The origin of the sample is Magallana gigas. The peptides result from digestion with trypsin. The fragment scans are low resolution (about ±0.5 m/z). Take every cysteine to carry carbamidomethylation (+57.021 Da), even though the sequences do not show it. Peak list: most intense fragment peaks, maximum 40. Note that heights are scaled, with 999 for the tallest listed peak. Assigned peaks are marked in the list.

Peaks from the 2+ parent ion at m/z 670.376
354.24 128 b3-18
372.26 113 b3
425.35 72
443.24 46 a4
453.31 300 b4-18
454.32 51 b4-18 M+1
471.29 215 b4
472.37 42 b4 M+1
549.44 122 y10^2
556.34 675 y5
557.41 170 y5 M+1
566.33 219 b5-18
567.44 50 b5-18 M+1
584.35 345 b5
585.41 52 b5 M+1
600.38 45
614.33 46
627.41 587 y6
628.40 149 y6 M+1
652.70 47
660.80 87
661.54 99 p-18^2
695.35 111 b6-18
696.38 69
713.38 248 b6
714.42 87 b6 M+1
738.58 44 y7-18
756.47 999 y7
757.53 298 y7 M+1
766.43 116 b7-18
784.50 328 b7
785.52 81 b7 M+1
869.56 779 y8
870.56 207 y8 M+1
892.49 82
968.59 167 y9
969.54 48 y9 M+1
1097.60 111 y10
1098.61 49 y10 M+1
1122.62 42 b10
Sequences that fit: {"EIEVIEAPIQAK": "99%"}
Molecular formula: C60H102N14O20 | Calculated monoisotopic mass: 1338.7395 Da | Precursor neutral mass: 1338.737 Da | Order not shown by the fragments: E1-I2, P8-Q10, A11-K12